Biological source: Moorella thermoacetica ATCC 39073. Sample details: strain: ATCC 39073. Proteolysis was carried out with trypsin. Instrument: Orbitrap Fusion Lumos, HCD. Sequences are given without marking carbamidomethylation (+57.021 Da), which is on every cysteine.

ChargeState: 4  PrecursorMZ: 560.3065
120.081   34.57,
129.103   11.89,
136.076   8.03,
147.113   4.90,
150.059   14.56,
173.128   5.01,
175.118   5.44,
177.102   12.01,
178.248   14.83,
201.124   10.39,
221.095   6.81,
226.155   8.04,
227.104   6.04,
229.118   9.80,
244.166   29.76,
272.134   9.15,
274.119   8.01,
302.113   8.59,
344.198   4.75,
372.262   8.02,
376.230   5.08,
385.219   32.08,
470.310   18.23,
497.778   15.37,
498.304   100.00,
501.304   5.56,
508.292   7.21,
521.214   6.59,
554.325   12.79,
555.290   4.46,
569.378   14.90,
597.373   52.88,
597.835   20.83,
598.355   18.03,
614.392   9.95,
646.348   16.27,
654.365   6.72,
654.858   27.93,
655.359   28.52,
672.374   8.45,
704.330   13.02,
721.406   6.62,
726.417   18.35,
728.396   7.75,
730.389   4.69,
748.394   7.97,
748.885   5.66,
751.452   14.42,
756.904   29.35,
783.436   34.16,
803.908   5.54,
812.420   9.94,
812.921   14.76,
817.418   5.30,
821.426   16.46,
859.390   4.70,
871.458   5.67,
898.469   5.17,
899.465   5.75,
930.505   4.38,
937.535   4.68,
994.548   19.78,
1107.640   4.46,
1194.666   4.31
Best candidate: RDIIVEGFNSLGWHLEKPK
Chance of being right: 0.99
Calculated mass: 2237.1957 Da
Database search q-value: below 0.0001
Taxon: Moorella thermoacetica
Observed mass: 2237.197 Da
Residues the ladder does not order: R1-D2
Marked peaks:
120.081   34.57 = imm. F,
129.103   11.89 = y1-H2O,
136.076   8.03 = ?,
147.113   4.90 = y1,
150.059   14.56 = ?,
173.128   5.01 = int. SL-CO,
175.118   5.44 = ?,
177.102   12.01 = ?,
178.248   14.83 = ?,
201.124   10.39 = int. SL,
221.095   6.81 = ?,
226.155   8.04 = y2-H2O,
227.104   6.04 = ?,
229.118   9.80 = int. DI,
244.166   29.76 = y2,
272.134   9.15 = b2,
274.119   8.01 = ?,
302.113   8.59 = ?,
344.198   4.75 = ?,
372.262   8.02 = y3,
376.230   5.08 = y6 2+,
385.219   32.08 = b3,
470.310   18.23 = a4,
497.778   15.37 = y8 2+,
498.304   100.00 = b4,
501.304   5.56 = y4,
508.292   7.21 = int. HLEK,
521.214   6.59 = ?,
554.325   12.79 = y9 2+,
555.290   4.46 = ?,
569.378   14.90 = a5,
597.373   52.88 = b5,
597.835   20.83 = y10 2+,
598.355   18.03 = ?,
614.392   9.95 = y5,
646.348   16.27 = y11-NH3 2+,
654.365   6.72 = ?,
654.858   27.93 = y11 2+,
655.359   28.52 = y11 2+ iso1,
672.374   8.45 = ?,
704.330   13.02 = ?,
721.406   6.62 = ?,
726.417   18.35 = b6,
728.396   7.75 = y12 2+,
730.389   4.69 = ?,
748.394   7.97 = y13-NH3 2+,
748.885   5.66 = ?,
751.452   14.42 = y6,
756.904   29.35 = y13 2+,
783.436   34.16 = b7,
803.908   5.54 = b14-H2O 2+,
812.420   9.94 = y14-H2O 2+,
812.921   14.76 = b14 2+,
817.418   5.30 = ?,
821.426   16.46 = y14 2+,
859.390   4.70 = ?,
871.458   5.67 = ?,
898.469   5.17 = ?,
899.465   5.75 = ?,
930.505   4.38 = b8,
937.535   4.68 = y7,
994.548   19.78 = y8,
1107.640   4.46 = y9,
1194.666   4.31 = y10